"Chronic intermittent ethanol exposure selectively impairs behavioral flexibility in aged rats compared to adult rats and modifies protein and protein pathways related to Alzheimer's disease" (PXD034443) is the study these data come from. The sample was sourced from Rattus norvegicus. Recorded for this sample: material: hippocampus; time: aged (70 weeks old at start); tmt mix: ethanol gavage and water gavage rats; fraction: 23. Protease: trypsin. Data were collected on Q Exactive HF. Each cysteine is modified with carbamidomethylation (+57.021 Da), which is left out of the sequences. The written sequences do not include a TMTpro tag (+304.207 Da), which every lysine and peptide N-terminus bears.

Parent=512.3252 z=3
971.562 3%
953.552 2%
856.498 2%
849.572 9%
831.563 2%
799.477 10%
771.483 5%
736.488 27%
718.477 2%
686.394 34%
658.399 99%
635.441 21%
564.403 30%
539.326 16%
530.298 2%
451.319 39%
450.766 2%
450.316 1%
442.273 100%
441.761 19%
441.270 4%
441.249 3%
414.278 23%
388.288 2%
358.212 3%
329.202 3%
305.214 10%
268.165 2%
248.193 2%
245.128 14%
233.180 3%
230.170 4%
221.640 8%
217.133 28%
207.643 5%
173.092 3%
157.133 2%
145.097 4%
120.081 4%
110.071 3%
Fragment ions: 442.273: b1 | 658.399: a3 | 451.319: y1 | 686.394: b3 | 564.403: y2 | 217.133: internal PF-CO | 736.488: y4 | 414.278: a1 | 635.441: y3 | 441.761: b5-H2O++ | 539.326: b2 | 245.128: internal PF | 799.477: b4 | 305.214: intact tag | 849.572: y5 | 221.640: b1++ | 771.483: a4 | 145.097: internal TA-CO | 120.081: imm(F) | 110.071: imm(H) | 358.212: internal PFL | 971.562: b6 | 173.092: internal TA | 953.552: b6-H2O | 450.766: b5++ | 718.477: y4-H2O | 530.298: internal PFLTA | 831.563: y5-H2O
Likeliest peptide: HPFLTALK
ID confidence: 99%
Modified residues: only the fixed ones | Theoretical neutral mass: 1533.9528 Da | Intensity explained: 94% | Bond coverage: 7 of 7 | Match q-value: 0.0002 | Neutral mass: 1533.954 Da | Residues whose order the peaks leave open: none